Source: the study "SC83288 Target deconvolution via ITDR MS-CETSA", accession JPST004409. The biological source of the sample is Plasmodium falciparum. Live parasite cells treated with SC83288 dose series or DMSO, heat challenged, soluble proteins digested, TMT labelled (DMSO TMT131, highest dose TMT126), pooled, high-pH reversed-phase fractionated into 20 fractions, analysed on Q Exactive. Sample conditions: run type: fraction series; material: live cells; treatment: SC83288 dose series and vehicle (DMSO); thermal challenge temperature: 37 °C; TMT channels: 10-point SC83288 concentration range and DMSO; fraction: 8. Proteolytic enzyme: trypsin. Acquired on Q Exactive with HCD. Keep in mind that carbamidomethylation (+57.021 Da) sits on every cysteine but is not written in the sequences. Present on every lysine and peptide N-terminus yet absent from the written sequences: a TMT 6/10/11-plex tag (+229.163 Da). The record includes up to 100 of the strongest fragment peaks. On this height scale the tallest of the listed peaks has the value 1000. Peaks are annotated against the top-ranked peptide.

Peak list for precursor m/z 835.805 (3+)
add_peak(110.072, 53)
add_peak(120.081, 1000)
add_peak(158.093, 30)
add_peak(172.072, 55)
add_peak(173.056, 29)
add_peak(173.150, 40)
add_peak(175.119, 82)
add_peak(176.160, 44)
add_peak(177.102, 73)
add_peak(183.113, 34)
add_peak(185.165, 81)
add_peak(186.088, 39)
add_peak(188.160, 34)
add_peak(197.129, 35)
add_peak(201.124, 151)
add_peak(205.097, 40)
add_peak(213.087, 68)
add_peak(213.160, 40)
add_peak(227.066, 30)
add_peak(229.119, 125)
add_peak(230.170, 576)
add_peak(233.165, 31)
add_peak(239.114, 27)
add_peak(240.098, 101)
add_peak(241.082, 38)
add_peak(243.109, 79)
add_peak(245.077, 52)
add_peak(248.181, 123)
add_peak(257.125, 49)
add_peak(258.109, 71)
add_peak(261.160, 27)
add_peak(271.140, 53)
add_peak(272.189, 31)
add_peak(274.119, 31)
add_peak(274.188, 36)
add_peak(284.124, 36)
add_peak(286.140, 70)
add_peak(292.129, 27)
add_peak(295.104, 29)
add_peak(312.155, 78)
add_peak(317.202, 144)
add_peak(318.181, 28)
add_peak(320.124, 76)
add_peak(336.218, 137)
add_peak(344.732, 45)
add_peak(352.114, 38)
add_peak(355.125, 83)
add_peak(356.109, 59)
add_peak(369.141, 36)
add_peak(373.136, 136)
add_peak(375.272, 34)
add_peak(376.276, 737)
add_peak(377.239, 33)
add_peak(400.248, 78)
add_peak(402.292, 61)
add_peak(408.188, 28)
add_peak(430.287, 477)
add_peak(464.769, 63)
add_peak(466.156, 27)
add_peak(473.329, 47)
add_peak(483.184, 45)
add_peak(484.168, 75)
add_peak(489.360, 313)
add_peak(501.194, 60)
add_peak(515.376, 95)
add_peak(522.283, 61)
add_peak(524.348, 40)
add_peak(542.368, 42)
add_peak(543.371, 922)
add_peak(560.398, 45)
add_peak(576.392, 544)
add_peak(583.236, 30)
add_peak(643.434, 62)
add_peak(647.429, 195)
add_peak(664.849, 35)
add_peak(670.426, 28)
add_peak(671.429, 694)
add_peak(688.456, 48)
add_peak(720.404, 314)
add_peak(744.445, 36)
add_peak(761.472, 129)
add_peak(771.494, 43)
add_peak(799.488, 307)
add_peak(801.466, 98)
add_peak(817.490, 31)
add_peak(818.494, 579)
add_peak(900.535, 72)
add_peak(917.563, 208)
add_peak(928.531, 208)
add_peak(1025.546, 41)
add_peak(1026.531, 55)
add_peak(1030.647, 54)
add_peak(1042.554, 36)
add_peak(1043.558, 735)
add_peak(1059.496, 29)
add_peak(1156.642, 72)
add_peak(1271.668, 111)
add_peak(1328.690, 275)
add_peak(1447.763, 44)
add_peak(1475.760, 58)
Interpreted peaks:
376.276 → y1 +K
489.360 → y2 +L
576.392 → y3 +S
647.429 → y4 +A
761.472 → y5 +N
818.494 → y6 +G
917.563 → y7 +V
1030.647 → y8 +L
317.202 → b1 +S
430.287 → b2 +L
543.371 → b3 +I
671.429 → b4 +Q
799.488 → b5 +Q
928.531 → b6 +E
1043.558 → b7 +D
1156.642 → b8 +I
1271.668 → b9 +D
1328.690 → b10 +G
1475.760 → b11 +F
744.445 → y5-17
801.466 → y6-17
900.535 → y7-17
1025.546 → b7-18
1026.531 → b7-17
402.292 → a2
515.376 → a3
643.434 → a4
771.494 → a5
1447.763 → a11
158.093 → int(NA-28)
172.072 → int(GN)
173.056 → int(DG)
177.102 → int(GF-28)
183.113 → int(SL-18)
185.165 → int(LV-28)
186.088 → int(NA)
201.124 → int(SL)
205.097 → int(GF)
213.160 → int(LV)
227.066 → int(ED-18)
229.119 → int(DI)
233.165 → int(FL-28)
240.098 → int(QE-18)
243.109 → int(GNA)
245.077 → int(ED)
257.125 → int(QQ)
258.109 → int(QE)
261.160 → int(FL)
271.140 → int(VGN)
286.140 → int(IDG)
318.181 → int(GFL)
320.124 → int(DGF)
355.125 → int(QED-18)
373.136 → int(QED)
501.194 → int(QQED)
120.081 → imm F
230.170 → intact tag
First choice: SLIQQEDIDGFLVGNASLK, 0.99
Modifications: only the fixed ones | Chemical formula: C106[13C]8H187N25[15N]2O35 | Bonds covered: 18 of 18 | Neutral mass: 2504.393 Da | Specificity: one end was not made by the enzyme | Order taken from the database: none